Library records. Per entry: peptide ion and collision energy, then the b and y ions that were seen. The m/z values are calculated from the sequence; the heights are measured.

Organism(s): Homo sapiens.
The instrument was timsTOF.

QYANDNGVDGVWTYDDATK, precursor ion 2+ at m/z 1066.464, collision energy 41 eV
248.160 46 y2
292.129 53 b2
363.166 22 b3
434.225 38 y4
477.209 51 b4
549.251 44 y5
592.236 43 b5
706.279 61 b6
712.315 36 y6
763.301 25 b7
813.362 100 y7
862.369 41 b8
977.396 27 b9
999.442 45 y8
1034.417 11 b10
1098.510 12 y9
1133.486 30 b11
1155.532 54 y10
1270.559 18 y11
1319.565 31 b12
1369.627 37 y12
1420.613 39 b13
1426.649 24 y13
1540.691 17 y14
1583.676 44 b14
1655.718 24 y15

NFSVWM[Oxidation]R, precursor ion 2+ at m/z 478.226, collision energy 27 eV
262.119 58 b2
349.151 46 b3
508.234 19 y3
607.302 66 y4
694.334 100 y5
841.403 33 y6

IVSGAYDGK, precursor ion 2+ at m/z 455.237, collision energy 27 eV
319.161 39 y3
482.225 41 y4
553.262 35 y5
610.283 99 y6
796.384 100 y8

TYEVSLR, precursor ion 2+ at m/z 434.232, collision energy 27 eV
375.235 100 y3
394.161 80 b3
474.303 71 y4
603.346 91 y5
766.409 46 y6

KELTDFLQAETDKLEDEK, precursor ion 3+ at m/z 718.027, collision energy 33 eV
258.145 100 b2
276.155 48 y2
523.779 67 b9^2
553.764 47 y9^2
588.301 67 b10^2
589.283 61 y10^2
734.372 35 b6
761.404 33 y6
783.388 37 y13^2
816.928 96 b14^2
840.902 75 y14^2
847.456 55 b7
876.431 25 y7
891.426 61 y15^2
938.962 64 b16^2
947.968 69 y16^2
975.515 70 b8
977.479 53 y8
1003.484 50 b17^2
1012.489 86 y17^2
1046.552 35 b9
1106.521 44 y9
1177.558 67 y10
1276.642 56 b11

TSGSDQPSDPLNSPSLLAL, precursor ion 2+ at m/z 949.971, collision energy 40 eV
316.223 29 y3
333.140 26 b4
429.307 26 y4
448.167 36 b5
516.339 23 y5
576.226 100 b6
613.392 32 y6
673.279 24 b7
700.424 36 y7
760.311 31 b8
814.467 20 y8
875.338 72 b9
972.391 11 b10
1024.604 60 y10
1085.475 22 b11
1139.631 19 y11
1199.517 20 b12
1286.550 39 b13
1323.715 41 y13
1451.774 9 y14
1470.634 32 b15
1583.718 14 b16
1696.802 9 b17

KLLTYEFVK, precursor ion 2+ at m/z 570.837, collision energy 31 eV
242.186 68 b2
355.270 100 b3
393.250 63 y3
456.318 38 b4
522.292 83 y4
685.356 96 y5
748.424 45 b6
786.403 51 y6
895.492 21 b7
899.487 79 y7
1012.571 67 y8

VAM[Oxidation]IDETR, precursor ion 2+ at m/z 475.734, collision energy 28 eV
276.167 23 y2
318.148 26 b3
405.209 42 y3
520.236 53 y4
633.320 63 y5
780.356 49 y6
851.393 100 y7